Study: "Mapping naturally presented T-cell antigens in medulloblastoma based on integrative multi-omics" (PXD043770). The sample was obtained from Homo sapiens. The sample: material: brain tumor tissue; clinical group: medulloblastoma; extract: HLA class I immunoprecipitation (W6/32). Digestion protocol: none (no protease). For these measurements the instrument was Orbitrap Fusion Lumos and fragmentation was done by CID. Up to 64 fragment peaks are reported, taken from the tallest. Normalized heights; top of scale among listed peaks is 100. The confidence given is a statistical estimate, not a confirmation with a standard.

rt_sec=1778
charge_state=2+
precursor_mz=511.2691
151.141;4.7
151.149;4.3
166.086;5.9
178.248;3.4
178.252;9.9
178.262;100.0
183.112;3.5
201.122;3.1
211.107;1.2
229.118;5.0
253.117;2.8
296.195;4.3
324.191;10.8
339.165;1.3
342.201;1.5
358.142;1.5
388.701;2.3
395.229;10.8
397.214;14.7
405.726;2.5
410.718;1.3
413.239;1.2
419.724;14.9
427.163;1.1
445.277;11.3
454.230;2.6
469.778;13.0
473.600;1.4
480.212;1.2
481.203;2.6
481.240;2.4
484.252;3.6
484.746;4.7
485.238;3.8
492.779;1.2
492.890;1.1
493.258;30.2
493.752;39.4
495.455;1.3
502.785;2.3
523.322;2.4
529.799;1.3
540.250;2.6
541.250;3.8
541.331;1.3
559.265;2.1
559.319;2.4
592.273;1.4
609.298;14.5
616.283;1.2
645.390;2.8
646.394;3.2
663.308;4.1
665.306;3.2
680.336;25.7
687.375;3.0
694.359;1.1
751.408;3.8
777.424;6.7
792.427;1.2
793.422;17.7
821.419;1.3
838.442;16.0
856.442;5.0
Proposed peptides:
1. EVIAKNNSF (99%)
Chemical formula: C45H72N12O15; Calculated monoisotopic mass: 1020.5240 Da; Error: -0.4 ppm; Explained intensity: 36%; Residues whose order the peaks leave open: E1-V2
Peak labels:
166.086 y1
201.122 a2
211.107 b2-H2O
229.118 b2
253.117 y2
324.191 b3-H2O
342.201 b3
388.701 y7-NH3(2+)
395.229 b4-H2O
397.214 y7(2+)
413.239 b4
419.724 b8-H2O(2+)
481.203 y4
523.322 b5-H2O
541.331 b5
592.273 y5-NH3
609.298 y5
663.308 y6-NH3
680.336 y6
751.408 b7-H2O
793.422 y7
838.442 b8-H2O
856.442 b8